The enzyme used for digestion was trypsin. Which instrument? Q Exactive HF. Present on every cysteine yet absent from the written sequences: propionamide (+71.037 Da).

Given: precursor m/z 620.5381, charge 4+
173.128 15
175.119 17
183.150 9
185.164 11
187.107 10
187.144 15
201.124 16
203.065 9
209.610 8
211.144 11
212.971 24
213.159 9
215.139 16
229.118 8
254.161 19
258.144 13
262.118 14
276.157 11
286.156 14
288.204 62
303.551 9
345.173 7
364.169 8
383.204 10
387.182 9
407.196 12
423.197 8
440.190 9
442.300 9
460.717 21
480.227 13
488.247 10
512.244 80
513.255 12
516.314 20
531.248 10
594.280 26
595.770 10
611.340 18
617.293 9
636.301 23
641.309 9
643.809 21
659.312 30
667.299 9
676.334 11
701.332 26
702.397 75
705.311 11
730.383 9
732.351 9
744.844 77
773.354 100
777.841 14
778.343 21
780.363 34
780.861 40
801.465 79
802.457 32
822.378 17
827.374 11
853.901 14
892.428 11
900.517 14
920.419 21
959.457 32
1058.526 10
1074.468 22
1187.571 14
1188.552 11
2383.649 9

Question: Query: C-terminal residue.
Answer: That is lysine (K).

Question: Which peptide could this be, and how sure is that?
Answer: RPEEFNFASDVLDHWTQMEK - very high, 99%

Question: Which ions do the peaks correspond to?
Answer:
| m/z | ion |
|---|---|
| 276.157 | y2 |
| 407.196 | y3 |
| 636.301 | y5 |
| 822.378 | y6 |
| 959.457 | y7 |
| 480.227 | y7 2+ |
| 1074.468 | y8 |
| 1187.571 | y9 |
| 594.280 | y9 2+ |
| 643.809 | y10 2+ |
| 701.332 | y11 2+ |
| 744.844 | y12 2+ |
| 780.363 | y13 2+ |
| 853.901 | y14 2+ |
| 254.161 | b2 |
| 383.204 | b3 |
| 512.244 | b4 |
| 659.312 | b5 |
| 773.354 | b6 |
| 387.182 | b6 2+ |
| 920.419 | b7 |
| 460.717 | b7 2+ |
| 778.343 | b19 3+ |
| 258.144 | y2-H2O |
| 641.309 | b5-H2O |
| 531.248 | b9-NH3 2+ |
| 892.428 | a7 |
| 185.164 | int. VL-CO |
| 201.124 | int. LD-CO |
| 203.065 | int. SD |
| 213.159 | int. VL |
| 229.118 | int. LD |
| 262.118 | int. FN |
| 780.861 | y13 2+ isotope |

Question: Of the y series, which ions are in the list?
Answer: y2, y3, y5, y6, y7, y8, y9, y10, y11, y12, y13 and y14.